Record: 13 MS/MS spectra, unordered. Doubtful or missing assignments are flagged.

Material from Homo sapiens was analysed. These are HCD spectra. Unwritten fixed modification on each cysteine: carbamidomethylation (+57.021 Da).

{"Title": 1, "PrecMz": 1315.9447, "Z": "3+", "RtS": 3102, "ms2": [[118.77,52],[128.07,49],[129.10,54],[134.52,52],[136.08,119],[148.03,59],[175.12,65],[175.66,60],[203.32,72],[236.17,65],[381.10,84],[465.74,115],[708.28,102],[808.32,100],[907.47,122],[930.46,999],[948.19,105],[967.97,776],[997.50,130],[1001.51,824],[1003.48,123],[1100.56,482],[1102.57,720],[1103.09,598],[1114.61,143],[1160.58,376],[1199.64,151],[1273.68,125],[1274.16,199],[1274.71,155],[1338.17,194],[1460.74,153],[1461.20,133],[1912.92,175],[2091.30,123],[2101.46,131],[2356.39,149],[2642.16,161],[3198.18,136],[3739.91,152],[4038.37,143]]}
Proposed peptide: AYGN[Deamidated]CVTVCNMENLDPLGIHTGESIVVAPSQTLNDR (prob. 0.40); alternatively AYGNCVTVCN[Deamidated]MENLDPLGIHTGESIVVAPSQTLNDR (prob. 0.30); alternatively AYGNCVTVCNMEN[Deamidated]LDPLGIHTGESIVVAPSQTLNDR (prob. 0.10); alternatively AYGNCVTVCNMENLDPLGIHTGESIVVAPSQTLNDR picked at isotope +1 (prob. 0.05)
Measured neutral mass: 3944.812 Da
Fragment assignments under the best match:
175.12	y1 +R
930.46	y8
465.74	y8^2
1001.51	y9 +A
1100.56	y10 +V
1199.64	y11 +V
997.50	y19^2
1102.57	y21^2 +PL
1273.68	y24^2 +NLD
1338.17	y25^2 +E
1460.74	y27^2 +NM
136.08	Imm-Y

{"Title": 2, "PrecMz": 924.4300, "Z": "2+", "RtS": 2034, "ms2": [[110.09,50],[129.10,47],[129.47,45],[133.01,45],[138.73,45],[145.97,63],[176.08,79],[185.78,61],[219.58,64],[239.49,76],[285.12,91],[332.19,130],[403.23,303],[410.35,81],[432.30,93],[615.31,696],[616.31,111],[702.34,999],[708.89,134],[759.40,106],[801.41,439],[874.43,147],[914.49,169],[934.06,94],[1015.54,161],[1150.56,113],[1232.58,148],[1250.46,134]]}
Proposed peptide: SEWRNCTIVSPDAGGAK (prob. 0.90)
Measured neutral mass: 1846.845 Da
Fragment assignments:
332.19	y4
403.23	y5 +A
615.31	y7 +PD
702.34	y8 +S
801.41	y9 +V
914.49	y10 +I
1015.54	y11 +T
129.10	y1-H2O

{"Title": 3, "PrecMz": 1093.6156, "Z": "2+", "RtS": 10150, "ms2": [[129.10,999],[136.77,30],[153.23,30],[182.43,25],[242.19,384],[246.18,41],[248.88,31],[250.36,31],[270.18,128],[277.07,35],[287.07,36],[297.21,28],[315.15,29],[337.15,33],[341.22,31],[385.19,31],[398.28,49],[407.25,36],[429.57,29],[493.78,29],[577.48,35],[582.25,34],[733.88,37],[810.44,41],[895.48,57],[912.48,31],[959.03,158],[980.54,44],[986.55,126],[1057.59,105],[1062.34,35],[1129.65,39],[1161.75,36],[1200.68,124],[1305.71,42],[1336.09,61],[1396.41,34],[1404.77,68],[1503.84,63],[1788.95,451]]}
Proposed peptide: GVLKPGMVVTFAPVNVTTEVK (prob. 0.90)
Measured neutral mass: 2185.217 Da
Fragment assignments:
246.18	y2 +VK
986.55	y9
1057.59	y10 +A
1305.71	y12 +TF
1404.77	y13 +V
1503.84	y14 +V
1788.95	y17 +PGM
959.03	y18^2 +K
270.18	b3 +GVL
398.28	b4 +K
1129.65	b11
1200.68	b12 +A
129.10	a2
242.19	a3

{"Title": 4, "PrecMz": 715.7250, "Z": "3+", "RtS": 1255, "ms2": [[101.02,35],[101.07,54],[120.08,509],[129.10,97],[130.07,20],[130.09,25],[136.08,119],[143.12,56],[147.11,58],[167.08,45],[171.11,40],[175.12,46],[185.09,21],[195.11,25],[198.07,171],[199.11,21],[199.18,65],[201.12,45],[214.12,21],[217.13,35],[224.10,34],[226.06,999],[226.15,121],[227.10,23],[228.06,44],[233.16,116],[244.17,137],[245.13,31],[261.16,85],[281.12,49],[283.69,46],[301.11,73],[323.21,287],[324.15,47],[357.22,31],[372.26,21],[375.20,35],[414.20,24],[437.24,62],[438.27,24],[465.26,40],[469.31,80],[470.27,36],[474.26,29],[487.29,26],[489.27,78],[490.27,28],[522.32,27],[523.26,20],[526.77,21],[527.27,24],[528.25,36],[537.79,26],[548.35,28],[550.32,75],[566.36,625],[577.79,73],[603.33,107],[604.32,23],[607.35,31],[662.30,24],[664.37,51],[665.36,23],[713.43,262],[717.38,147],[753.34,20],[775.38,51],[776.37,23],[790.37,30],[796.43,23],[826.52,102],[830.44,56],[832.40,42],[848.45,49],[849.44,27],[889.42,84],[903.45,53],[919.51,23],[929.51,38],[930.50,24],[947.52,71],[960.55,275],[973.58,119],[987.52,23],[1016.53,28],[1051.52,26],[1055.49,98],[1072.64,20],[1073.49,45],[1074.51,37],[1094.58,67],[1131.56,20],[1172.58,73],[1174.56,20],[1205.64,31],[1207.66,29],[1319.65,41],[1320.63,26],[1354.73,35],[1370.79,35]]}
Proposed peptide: [Acetyl]-PCPAPPVAGPSVFLFPPKPK (prob. 0.99)
Measured neutral mass: 2144.153 Da
Fragment assignments:
147.11	y1 +K
244.17	y2 +P
372.26	y3 +K
469.31	y4 +P
566.36	y5 +P
283.69	y5^2
713.43	y6 +F
357.22	y6^2
826.52	y7 +L
973.58	y8 +F
487.29	y8^2
662.30	b6
832.40	b8 +VA
889.42	b9 +G
1172.58	b12 +PSV
1319.65	b13 +F
129.10	y1-H2O
130.09	y1-NH3
226.15	y2-H2O
1055.49	b11-H2O
323.21	int PPK
120.08	Imm-F

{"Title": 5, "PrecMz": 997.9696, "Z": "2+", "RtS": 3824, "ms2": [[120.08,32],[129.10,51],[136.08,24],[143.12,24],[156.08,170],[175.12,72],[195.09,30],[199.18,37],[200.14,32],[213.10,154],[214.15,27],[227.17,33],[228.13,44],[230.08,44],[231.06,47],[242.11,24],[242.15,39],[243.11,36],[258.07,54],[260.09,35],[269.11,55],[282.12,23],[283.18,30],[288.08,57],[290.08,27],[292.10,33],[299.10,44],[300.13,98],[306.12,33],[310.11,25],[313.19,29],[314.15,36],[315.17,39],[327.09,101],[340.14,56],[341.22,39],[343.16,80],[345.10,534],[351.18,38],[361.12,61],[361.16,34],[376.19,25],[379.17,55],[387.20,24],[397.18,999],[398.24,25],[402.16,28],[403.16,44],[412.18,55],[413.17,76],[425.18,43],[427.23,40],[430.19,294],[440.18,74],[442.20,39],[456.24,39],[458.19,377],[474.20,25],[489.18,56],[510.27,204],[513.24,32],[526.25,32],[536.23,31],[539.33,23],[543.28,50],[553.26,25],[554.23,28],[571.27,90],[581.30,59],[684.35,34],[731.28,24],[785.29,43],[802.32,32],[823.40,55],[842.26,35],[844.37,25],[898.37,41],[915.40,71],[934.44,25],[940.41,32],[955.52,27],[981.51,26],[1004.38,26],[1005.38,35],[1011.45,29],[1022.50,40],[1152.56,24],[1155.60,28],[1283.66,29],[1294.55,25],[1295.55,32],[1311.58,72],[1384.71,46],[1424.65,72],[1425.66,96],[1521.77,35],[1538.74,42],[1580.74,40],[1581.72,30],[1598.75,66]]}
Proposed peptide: DDGGIIICEAQNQALPSGH (prob. 0.99)
Measured neutral mass: 1993.925 Da
Fragment assignments:
156.08	y1 +H
213.10	y2 +G
300.13	y3 +S
397.18	y4 +P
510.27	y5 +L
581.30	y6 +A
823.40	y8 +NQ
1022.50	y10 +AQ
1311.58	y12 +CE
1424.65	y13 +I
231.06	b2 +DD
288.08	b3 +G
345.10	b4 +G
458.19	b5 +I
571.27	b6 +I
684.35	b7 +I
1598.75	b15
195.09	y2-H2O
282.12	y3-H2O
379.17	y4-H2O
934.44	y9-NH3
1294.55	y12-NH3
327.09	b4-H2O
440.18	b5-H2O
553.26	b6-H2O
1580.74	b15-H2O
1581.72	b15-NH3
260.09	a3
430.19	a5
543.28	a6
199.18	int II-CO
227.17	int II
228.13	int GGI
230.08	int DGG
242.11	int PSG
243.11	int QN
290.08	int CE
313.19	int QAL
314.15	int AQN
341.22	int GGII
343.16	int DGGI
361.12	int CEA
387.20	int IIC
403.16	int ICE
427.23	int NQAL
442.20	int AQNQ
474.20	int ICEA
489.18	int CEAQ
1295.55	y12-NH3 iso1
1425.66	y13 iso1

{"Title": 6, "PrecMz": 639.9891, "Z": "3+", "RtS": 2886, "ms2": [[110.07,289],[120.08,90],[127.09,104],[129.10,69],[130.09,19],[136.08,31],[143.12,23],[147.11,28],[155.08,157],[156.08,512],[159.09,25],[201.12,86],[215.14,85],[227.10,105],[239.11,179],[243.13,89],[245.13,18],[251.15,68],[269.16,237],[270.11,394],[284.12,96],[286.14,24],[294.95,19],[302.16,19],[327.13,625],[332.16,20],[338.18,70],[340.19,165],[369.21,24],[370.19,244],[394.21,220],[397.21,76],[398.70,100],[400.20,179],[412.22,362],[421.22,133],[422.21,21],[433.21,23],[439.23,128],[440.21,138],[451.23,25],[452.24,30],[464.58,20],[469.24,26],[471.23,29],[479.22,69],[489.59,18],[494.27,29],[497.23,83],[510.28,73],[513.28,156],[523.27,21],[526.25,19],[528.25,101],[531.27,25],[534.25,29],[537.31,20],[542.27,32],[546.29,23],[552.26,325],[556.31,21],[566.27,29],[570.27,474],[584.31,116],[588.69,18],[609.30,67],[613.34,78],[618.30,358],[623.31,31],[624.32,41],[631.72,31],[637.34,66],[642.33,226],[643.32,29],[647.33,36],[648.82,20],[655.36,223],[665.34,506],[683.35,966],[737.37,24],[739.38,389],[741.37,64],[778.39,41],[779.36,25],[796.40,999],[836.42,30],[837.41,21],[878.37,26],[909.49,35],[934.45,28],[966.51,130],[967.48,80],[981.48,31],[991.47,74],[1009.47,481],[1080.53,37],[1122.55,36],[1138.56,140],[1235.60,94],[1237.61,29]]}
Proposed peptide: HTVTMIPGDGIGPELMLH (prob. 0.99)
Measured neutral mass: 1916.945 Da
Fragment assignments:
156.08	y1 +H
269.16	y2 +L
400.20	y3 +M
513.28	y4 +L
642.33	y5 +E
739.38	y6 +P
370.19	y6^2
796.40	y7 +G
398.70	y7^2
909.49	y8 +I
966.51	y9 +G
1138.56	y11 +GD
1235.60	y12 +P
618.30	y12^2
239.11	b2 +HT
338.18	b3 +V
439.23	b4 +T
570.27	b5 +M
683.35	b6 +I
1009.47	b10
1122.55	b11 +I
251.15	y2-H2O
624.32	y5-H2O
778.39	y7-H2O
609.30	y12-H2O^2
421.22	b4-H2O
552.26	b5-H2O
665.34	b6-H2O
934.45	b9-H2O
991.47	b10-H2O
542.27	a5
655.36	a6
981.48	a10
127.09	int PG-CO
155.08	int PG
201.12	int TV
215.14	int EL-CO
227.10	int PE
243.13	int EL
245.13	int MI
270.11	int PGD
284.12	int GPE
286.14	int DGI
327.13	int PGDG
340.19	int PEL
397.21	int IGPE
433.21	int TVTM
440.21	int PGDGI
471.23	int PELM
497.23	int PGDGIG
584.31	int PELML
110.07	Imm-H

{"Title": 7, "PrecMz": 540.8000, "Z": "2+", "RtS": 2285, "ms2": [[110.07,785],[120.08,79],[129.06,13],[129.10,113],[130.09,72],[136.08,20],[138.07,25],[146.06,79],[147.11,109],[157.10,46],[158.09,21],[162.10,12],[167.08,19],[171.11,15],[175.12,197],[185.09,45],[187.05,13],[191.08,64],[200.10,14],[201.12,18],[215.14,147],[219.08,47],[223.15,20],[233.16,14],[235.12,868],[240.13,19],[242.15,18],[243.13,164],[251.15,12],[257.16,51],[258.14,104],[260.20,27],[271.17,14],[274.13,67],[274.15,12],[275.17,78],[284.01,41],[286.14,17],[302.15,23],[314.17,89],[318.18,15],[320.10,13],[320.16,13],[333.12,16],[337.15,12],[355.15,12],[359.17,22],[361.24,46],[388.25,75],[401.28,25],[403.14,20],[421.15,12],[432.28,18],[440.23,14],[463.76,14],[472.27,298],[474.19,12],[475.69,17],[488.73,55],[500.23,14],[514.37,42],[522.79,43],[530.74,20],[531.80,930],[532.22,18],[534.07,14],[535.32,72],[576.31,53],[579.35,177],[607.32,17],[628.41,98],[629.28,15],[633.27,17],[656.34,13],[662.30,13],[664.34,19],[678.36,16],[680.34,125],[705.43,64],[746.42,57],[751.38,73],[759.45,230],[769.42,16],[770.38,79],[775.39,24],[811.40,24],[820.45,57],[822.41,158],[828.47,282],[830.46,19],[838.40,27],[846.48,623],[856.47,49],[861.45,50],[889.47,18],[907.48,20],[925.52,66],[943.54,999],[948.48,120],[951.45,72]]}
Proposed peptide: HPSMNLLLR (prob. 0.99)
Measured neutral mass: 1079.585 Da
Fragment assignments:
175.12	y1 +R
401.28	y3 +LL
514.37	y4 +L
628.41	y5 +N
759.45	y6 +M
846.48	y7 +S
943.54	y8 +P
472.27	y8^2
235.12	b2 +HP
158.09	y1-NH3
271.17	y2-NH3
828.47	y7-H2O
925.52	y8-H2O
463.76	y8-NH3^2
775.39	b7-H2O
531.80	prec-H2O^2
157.10	int PS-CO
167.08	int PS-H2O
185.09	int PS
191.08	int SM-CO
219.08	int SM
333.12	int SMN
656.34	int PSMNLL
110.07	Imm-H

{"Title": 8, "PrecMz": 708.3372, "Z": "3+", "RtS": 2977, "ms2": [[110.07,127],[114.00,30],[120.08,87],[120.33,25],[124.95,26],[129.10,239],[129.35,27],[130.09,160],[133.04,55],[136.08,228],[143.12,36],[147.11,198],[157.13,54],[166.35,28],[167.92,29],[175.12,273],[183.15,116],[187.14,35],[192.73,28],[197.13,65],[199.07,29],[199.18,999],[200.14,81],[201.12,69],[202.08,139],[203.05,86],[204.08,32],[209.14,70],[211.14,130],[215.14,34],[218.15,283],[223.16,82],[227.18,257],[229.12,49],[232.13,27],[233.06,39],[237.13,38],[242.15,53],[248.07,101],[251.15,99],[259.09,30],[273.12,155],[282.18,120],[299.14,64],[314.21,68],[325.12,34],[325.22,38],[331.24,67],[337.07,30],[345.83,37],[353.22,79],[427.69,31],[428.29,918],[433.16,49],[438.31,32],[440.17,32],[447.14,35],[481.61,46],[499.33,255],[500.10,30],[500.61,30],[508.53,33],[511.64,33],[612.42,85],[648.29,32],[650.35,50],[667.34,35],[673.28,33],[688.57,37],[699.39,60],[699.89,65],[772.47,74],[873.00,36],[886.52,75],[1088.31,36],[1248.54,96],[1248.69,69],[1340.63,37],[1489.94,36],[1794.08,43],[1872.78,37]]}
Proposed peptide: [Acetyl]-M[Oxidation]NIVSNASCTTNCLAPLAK (prob. 0.90)
Measured neutral mass: 2121.990 Da
Fragment assignments:
147.11	y1 +K
218.15	y2 +A
331.24	y3 +L
428.29	y4 +P
129.10	y1-H2O
130.09	y1-NH3
200.14	y2-H2O
201.12	y2-NH3
314.21	y3-NH3
273.12	int SNA
282.18	int LAP
353.22	int APLA
133.04	Imm-C(cam)

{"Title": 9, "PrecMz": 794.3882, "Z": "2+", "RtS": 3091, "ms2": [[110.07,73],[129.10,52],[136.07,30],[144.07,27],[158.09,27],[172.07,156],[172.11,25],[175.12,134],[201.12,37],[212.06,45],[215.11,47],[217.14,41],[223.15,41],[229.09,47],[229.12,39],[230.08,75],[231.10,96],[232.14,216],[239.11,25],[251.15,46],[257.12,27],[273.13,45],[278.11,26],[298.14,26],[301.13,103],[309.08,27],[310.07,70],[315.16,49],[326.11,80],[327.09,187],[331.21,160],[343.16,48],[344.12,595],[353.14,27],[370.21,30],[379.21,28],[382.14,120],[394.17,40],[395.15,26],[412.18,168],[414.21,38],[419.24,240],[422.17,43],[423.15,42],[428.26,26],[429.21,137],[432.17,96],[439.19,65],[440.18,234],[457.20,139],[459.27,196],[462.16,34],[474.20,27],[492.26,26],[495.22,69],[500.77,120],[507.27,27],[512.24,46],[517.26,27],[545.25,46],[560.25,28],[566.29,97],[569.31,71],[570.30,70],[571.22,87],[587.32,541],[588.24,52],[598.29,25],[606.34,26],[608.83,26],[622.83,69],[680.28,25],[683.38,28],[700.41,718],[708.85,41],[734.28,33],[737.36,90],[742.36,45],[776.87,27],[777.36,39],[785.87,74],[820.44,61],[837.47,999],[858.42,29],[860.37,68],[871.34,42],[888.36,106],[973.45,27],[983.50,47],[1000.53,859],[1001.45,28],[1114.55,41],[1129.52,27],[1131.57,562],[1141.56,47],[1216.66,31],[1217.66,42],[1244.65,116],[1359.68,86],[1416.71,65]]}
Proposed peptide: NGGDLMYHIQQVGR (prob. 0.99)
Measured neutral mass: 1586.762 Da
Fragment assignments:
175.12	y1 +R
232.14	y2 +G
331.21	y3 +V
459.27	y4 +Q
587.32	y5 +Q
700.41	y6 +I
837.47	y7 +H
419.24	y7^2
1000.53	y8 +Y
500.77	y8^2
1131.57	y9 +M
566.29	y9^2
1244.65	y10 +L
622.83	y10^2
1359.68	y11 +D
1416.71	y12 +G
708.85	y12^2
737.36	y13^2 +G
172.07	b2 +NG
229.09	b3 +G
344.12	b4 +D
457.20	b5 +L
588.24	b6 +M
888.36	b8 +YH
1001.45	b9 +I
1129.52	b10 +Q
158.09	y1-NH3
215.11	y2-NH3
570.30	y5-NH3
683.38	y6-NH3
820.44	y7-NH3
983.50	y8-NH3
492.26	y8-NH3^2
1114.55	y9-NH3
212.06	b3-NH3
326.11	b4-H2O
327.09	b4-NH3
439.19	b5-H2O
440.18	b5-NH3
571.22	b6-NH3
734.28	b7-NH3
871.34	b8-NH3
144.07	a2
429.21	a5
560.25	a6
860.37	a8
973.45	a9
785.87	prec-NH3^2
201.12	int DL-CO
223.15	int HI-CO
229.12	int DL
230.08	int GGD
251.15	int HI
257.12	int QQ
273.13	int YH-CO
301.13	int YH
343.16	int GGDL
370.21	int IQQ
379.21	int HIQ
414.21	int YHI
432.17	int MYH
507.27	int HIQQ
545.25	int LMYH
110.07	Imm-H
136.07	Imm-Y

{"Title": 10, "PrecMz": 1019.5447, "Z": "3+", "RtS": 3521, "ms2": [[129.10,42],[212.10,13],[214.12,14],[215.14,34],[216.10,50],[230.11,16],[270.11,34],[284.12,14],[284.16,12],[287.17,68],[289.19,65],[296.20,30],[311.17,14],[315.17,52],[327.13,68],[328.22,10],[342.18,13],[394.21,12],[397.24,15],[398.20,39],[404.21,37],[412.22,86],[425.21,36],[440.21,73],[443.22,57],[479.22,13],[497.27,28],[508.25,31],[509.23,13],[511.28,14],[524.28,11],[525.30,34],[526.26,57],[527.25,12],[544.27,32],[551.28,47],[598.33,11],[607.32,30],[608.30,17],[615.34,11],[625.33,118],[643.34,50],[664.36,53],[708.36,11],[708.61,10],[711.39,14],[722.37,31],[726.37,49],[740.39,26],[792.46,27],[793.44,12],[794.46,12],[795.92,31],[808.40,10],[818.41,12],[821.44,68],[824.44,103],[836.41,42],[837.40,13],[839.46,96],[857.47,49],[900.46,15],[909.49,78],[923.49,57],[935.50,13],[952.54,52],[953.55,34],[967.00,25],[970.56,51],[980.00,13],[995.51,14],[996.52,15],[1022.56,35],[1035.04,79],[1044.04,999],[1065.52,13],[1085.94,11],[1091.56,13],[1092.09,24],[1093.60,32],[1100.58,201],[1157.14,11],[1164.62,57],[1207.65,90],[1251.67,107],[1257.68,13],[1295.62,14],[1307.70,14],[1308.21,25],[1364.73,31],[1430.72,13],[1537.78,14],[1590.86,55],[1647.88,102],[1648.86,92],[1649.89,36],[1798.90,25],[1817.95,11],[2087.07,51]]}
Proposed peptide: TGGVQTVTLIPGDGIGPEISAAVMKIFDAAK (prob. 0.99)
Measured neutral mass: 3055.612 Da
Fragment assignments:
289.19	y3 +AAK
404.21	y4 +D
551.28	y5 +F
664.36	y6 +I
792.46	y7 +K
923.49	y8 +M
1022.56	y9 +V
1093.60	y10 +A
1164.62	y11 +A
1251.67	y12 +S
1590.86	y15 +PEI
795.92	y15^2
1647.88	y16 +G
824.44	y16^2
1817.95	y18 +GI
909.49	y18^2
967.00	y19^2 +D
995.51	y20^2 +G
2087.07	y21 +P
1044.04	y21^2
1100.58	y22^2 +I
1157.14	y23^2 +L
1207.65	y24^2 +T
1307.70	y26^2 +TV
216.10	b3 +TGG
315.17	b4 +V
443.22	b5 +Q
544.27	b6 +T
643.34	b7 +V
857.47	b9 +TL
970.56	b10 +I
129.10	y1-H2O
1035.04	y21-H2O^2
1091.56	y22-H2O^2
425.21	b5-H2O
526.26	b6-H2O
527.25	b6-NH3
625.33	b7-H2O
726.37	b8-H2O
839.46	b9-H2O
952.54	b10-H2O
287.17	a4
615.34	a7
212.10	int QT-H2O
214.12	int GGV
215.14	int TL
230.11	int QT
270.11	int PGD
284.12	int GPE
327.13	int PGDG
328.22	int TLI
342.18	int GGVQ
440.21	int PGDGI

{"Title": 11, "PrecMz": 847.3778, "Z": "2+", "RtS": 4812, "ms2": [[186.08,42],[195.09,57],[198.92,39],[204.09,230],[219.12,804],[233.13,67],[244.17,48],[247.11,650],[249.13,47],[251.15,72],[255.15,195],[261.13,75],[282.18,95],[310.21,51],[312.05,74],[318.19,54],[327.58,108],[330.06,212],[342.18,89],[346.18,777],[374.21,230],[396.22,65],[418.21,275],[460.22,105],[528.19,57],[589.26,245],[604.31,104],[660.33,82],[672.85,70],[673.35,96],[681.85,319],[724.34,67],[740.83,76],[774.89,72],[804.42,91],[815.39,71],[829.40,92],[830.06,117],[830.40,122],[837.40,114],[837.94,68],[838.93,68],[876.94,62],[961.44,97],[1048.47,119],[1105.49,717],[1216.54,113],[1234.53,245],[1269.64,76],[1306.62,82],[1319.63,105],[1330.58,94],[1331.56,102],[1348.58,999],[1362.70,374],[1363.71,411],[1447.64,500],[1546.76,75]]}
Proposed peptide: M[Oxidation]VVNEGSDGGQSVYHV (prob. 0.99)
Measured neutral mass: 1692.741 Da
Fragment assignments:
255.15	y2 +HV
418.21	y3 +Y
604.31	y5 +SV
961.44	y9
1048.47	y10 +S
1105.49	y11 +G
1234.53	y12 +E
1348.58	y13 +N
1447.64	y14 +V
247.11	b2 +M[Oxidation]V
346.18	b3 +V
460.22	b4 +N
589.26	b5 +E
829.40	y8-NH3
1216.54	y12-H2O
1330.58	y13-H2O
1331.56	y13-NH3
282.18	b3-CH4SO
396.22	b4-CH4SO
219.12	a2
318.19	a3

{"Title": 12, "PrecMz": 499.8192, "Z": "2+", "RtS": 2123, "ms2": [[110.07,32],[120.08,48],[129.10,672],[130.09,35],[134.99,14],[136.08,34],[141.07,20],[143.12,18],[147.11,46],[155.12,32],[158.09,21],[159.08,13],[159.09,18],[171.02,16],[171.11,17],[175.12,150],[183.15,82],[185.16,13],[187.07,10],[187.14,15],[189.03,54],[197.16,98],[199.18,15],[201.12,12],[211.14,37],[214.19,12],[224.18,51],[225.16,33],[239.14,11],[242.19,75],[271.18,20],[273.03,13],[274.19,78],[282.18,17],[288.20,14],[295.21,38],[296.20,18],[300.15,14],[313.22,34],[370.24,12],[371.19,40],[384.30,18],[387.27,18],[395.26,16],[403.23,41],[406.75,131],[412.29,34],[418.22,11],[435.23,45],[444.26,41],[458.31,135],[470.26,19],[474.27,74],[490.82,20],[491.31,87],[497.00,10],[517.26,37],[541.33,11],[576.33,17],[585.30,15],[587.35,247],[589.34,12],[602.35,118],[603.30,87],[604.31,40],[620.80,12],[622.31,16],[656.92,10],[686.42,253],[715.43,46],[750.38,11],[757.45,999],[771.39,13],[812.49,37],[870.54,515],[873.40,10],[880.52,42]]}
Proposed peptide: KLAVEAVLR (prob. 0.99)
Measured neutral mass: 997.624 Da
Fragment assignments:
175.12	y1 +R
288.20	y2 +L
387.27	y3 +V
458.31	y4 +A
587.35	y5 +E
686.42	y6 +V
757.45	y7 +A
870.54	y8 +L
242.19	b2 +KL
313.22	b3 +A
412.29	b4 +V
541.33	b5 +E
158.09	y1-NH3
370.24	y3-NH3
224.18	b2-H2O
225.16	b2-NH3
295.21	b3-H2O
296.20	b3-NH3
395.26	b4-NH3
214.19	a2
384.30	a4
490.82	prec-H2O^2
491.31	prec-NH3^2
143.12	int AV-CO
171.11	int AV
300.15	int AVE
371.19	int AVEA

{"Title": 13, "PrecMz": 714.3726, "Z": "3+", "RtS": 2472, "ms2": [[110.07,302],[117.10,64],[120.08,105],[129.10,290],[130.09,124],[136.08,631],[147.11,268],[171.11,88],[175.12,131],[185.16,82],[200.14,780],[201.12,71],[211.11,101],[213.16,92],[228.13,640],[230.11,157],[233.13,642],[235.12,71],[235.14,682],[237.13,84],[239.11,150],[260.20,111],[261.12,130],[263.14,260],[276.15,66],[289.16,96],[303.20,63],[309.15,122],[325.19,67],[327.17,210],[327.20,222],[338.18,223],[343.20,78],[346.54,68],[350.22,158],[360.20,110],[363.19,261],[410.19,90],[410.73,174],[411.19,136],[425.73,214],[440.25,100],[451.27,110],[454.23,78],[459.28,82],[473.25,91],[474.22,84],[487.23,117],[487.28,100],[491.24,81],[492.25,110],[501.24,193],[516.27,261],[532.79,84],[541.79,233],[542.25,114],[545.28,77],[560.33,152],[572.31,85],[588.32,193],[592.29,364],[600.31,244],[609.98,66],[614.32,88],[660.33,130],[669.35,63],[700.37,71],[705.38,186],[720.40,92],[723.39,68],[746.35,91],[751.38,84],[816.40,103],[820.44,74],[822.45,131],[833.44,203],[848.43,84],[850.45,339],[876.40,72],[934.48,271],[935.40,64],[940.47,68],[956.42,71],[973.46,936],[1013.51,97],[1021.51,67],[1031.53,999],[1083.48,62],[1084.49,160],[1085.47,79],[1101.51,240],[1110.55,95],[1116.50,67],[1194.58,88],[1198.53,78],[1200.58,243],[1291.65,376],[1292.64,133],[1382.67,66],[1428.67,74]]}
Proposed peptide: VYTHVLHPYPTQITQSEK (prob. 0.99)
Measured neutral mass: 2140.096 Da
Fragment assignments:
147.11	y1 +K
276.15	y2 +E
363.19	y3 +S
491.24	y4 +Q
592.29	y5 +T
705.38	y6 +I
833.44	y7 +Q
934.48	y8 +T
1031.53	y9 +P
516.27	y9^2
1291.65	y11 +PY
1021.51	y17^2
263.14	b2 +VY
501.24	b4 +TH
600.31	b5 +V
850.45	b7 +LH
425.73	b7^2
129.10	y1-H2O
130.09	y1-NH3
474.22	y4-NH3
816.40	y7-NH3
235.14	a2
473.25	a4
572.31	a5
309.15	int PTQ-H2O
325.19	int TQI-H2O
327.17	int PTQ
338.18	int THV
343.20	int TQI
350.22	int HVL
440.25	int PTQI
451.27	int THVL
487.28	int HVLH
669.35	int PTQITQ
700.37	int PYPTQI
110.07	Imm-H
136.08	Imm-Y